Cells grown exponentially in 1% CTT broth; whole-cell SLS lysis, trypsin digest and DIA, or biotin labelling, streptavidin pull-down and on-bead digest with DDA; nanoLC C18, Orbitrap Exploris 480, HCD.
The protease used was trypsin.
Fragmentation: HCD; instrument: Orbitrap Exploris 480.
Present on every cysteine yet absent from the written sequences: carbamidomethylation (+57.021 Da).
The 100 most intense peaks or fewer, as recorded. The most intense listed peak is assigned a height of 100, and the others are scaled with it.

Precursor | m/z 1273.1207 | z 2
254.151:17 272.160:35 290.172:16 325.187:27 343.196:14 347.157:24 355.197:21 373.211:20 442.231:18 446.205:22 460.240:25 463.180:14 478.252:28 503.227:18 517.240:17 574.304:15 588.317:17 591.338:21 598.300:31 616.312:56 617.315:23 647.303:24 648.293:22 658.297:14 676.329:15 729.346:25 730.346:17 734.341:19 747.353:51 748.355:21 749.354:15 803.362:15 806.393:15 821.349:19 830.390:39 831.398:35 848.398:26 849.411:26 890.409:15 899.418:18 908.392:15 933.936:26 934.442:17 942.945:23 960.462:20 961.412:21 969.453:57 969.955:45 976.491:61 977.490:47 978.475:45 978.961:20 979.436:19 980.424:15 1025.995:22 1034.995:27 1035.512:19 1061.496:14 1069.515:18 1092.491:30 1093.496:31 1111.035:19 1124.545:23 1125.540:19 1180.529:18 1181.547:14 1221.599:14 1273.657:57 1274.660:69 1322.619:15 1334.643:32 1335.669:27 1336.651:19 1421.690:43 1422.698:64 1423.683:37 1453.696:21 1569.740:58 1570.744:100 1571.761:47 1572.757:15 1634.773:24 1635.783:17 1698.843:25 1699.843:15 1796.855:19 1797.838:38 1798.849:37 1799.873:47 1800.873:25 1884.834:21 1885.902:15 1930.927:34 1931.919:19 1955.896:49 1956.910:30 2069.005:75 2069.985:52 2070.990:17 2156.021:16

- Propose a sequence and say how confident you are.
    VATACLMTKPGGFSPDYSALSTASL - almost certain

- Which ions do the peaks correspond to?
  y3: 290.172
y5: 478.252
y6: 591.338
y11: 1124.545
y16: 1569.740
b3: 272.160
b4: 343.196
b5: 503.227
b6: 616.312
b7: 747.353
b8: 848.398
b9: 976.491
b13: 1334.643
b14: 1421.690
y4-H2O: 373.211
y5-H2O: 460.240
b3-H2O: 254.151
b4-H2O: 325.187
b6-H2O: 598.300
b7-H2O: 729.346
b8-H2O: 830.390
b17-NH3(2+): 890.409
b20-NH3(2+): 1025.995
a6: 588.317
int STAS: 347.157
int TACL: 446.205
int SPDY: 463.180
int PDYSAL: 647.303
b6 iso1: 617.315
b7-H2O iso1: 730.346
b7 iso1: 748.355
b7 iso2: 749.354
b8-H2O iso1: 831.398
b9 iso1: 977.490
y11 iso1: 1125.540
b14 iso1: 1422.698
y16 iso1: 1570.744

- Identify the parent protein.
  Phosphoribosyl transferase domain protein (MXAN_1075, Q1DDD8), residues 198 to 222.